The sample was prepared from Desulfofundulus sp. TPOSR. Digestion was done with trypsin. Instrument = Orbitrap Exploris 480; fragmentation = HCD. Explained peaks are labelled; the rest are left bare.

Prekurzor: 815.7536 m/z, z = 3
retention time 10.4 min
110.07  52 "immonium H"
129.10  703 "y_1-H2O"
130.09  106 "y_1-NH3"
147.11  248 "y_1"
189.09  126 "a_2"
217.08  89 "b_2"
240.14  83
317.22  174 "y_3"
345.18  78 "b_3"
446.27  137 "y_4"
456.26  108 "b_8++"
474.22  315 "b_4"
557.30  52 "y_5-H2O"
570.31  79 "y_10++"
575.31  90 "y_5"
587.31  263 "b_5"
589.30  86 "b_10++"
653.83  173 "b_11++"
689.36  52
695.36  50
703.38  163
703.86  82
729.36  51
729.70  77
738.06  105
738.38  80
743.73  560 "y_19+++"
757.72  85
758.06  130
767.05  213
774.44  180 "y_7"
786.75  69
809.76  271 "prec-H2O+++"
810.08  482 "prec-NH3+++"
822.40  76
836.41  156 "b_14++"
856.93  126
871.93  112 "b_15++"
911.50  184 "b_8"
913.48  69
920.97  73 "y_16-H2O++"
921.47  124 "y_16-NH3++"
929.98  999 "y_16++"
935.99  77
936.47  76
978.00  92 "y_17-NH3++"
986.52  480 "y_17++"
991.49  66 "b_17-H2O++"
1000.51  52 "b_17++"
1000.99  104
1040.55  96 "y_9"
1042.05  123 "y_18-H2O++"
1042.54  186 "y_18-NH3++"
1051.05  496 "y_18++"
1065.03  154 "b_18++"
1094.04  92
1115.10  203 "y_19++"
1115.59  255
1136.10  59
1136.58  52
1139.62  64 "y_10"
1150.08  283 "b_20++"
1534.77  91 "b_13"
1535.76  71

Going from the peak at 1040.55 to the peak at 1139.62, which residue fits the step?
It works out to 99.07, which fits valine (V) (residue mass 99.07).

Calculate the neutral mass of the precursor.
2444.239 Da, calculated as (m/z − 1.00728) × 3.

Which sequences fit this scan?
SEKELPARHEEVEHAKEEGIK
Probability: 99%